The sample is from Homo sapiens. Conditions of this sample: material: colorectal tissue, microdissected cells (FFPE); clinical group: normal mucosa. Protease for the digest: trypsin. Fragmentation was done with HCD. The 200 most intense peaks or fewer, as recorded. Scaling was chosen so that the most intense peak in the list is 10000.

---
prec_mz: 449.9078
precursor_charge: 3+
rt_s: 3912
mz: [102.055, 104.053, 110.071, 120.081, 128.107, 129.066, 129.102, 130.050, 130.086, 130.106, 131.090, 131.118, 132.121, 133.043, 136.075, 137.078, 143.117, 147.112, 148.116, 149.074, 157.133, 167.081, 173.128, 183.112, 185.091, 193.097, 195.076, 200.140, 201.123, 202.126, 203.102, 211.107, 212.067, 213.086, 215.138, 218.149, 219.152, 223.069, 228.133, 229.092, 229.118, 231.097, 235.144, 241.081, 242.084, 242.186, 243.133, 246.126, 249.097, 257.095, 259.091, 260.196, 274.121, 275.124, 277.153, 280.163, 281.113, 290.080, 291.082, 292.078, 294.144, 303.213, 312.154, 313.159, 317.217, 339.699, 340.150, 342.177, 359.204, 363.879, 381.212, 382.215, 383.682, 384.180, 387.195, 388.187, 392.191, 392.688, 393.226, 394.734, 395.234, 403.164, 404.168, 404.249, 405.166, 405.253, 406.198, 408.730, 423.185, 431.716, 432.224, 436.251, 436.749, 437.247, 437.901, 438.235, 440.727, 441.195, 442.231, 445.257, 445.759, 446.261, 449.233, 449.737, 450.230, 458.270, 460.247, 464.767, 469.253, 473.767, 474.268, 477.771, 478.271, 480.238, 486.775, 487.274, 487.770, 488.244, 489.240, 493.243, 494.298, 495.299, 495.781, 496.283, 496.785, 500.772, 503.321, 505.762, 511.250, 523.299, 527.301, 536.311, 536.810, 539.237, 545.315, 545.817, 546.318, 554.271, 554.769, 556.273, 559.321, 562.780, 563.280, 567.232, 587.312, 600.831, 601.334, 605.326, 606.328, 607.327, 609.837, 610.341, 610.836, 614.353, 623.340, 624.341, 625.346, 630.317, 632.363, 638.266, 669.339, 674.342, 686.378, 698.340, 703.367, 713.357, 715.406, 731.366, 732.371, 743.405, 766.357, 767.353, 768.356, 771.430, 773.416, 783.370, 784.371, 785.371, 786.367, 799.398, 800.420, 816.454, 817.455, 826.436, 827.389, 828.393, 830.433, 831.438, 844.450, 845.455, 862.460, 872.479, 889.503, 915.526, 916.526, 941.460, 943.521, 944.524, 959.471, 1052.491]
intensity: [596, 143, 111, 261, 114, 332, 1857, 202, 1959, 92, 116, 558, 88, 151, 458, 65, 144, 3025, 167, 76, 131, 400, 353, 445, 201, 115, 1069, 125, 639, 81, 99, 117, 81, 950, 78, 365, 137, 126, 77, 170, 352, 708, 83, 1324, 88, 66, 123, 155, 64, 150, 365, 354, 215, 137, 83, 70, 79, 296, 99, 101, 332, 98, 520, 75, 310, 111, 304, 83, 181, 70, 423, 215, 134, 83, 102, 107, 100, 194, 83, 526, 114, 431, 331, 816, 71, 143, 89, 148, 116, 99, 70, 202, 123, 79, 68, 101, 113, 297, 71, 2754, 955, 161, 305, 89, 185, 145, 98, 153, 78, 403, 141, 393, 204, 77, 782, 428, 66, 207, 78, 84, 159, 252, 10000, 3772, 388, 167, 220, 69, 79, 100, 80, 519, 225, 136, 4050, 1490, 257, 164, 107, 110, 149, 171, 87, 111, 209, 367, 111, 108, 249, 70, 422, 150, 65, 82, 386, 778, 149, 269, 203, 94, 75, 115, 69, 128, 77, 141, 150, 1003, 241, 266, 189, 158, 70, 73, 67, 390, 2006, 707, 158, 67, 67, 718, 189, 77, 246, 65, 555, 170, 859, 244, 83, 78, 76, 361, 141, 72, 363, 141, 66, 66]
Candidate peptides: {"EEVTTREVSGIK": 0.99}
Modifications: none
Chemical formula: C56H98N16O22
Calculated monoisotopic mass: 1346.7042 Da
Matched intensity: 60%
Bond coverage: 11 of 11
Protein match: Lamin-B2 (LMNB2, Q03252)
Position in protein: 82-93
Species: Homo sapiens
Peak annotations:
ion	m/z
a_1	102.055
y_1-H2O	129.102
y_1-NH3	130.086
y_1-H2O isotope	130.106
y_1-NH3 isotope	131.090
y_1	147.112
y_1 isotope	148.116
VT-CO internal	173.128
VT-H2O internal	183.112
TT-H2O internal	185.091
VT internal	201.123
VT internal isotope	202.126
TT internal	203.102
EV-H2O internal	211.107
EV internal	229.118
a_2	231.097
b_2-H2O	241.081
b_2-H2O isotope	242.084
y_2-H2O	242.186
b_2	259.091
y_2	260.196
y_3	317.217
b_3-H2O	340.150
TTR internal	359.204
y_10 3+	363.879
TRE internal	387.195
y_7 2+	394.734
y_7 2+ isotope	395.234
y_4	404.249
y_4 isotope	405.253
y_8-H2O 2+	436.251
y_8-H2O 2+ isotope	436.749
y_8-H2O 2+ 2nd isotope	437.247
b_4-H2O	441.195
y_8 2+	445.257
y_8 2+ isotope	445.759
y_8 2+ 2nd isotope	446.261
VTTR internal	458.270
y_9-H2O 2+	486.775
y_9-H2O 2+ isotope	487.274
TTRE internal	488.244
y_9 2+	495.781
y_9 2+ isotope	496.283
y_9 2+ 2nd isotope	496.785
y_5	503.321
y_10-H2O 2+	536.311
y_10-H2O 2+ isotope	536.810
y_10 2+	545.315
y_10 2+ isotope	545.817
y_10 2+ 2nd isotope	546.318
y_11-H2O 2+	600.831
y_11-H2O 2+ isotope	601.334
y_11 2+	609.837
y_11 2+ isotope	610.341
y_6-H2O	614.353
y_6	632.363
b_6-H2O	698.340
y_7-NH3	771.430
b_7-H2O	827.389
b_7-H2O isotope	828.393
y_8-NH3	872.479
y_8	889.503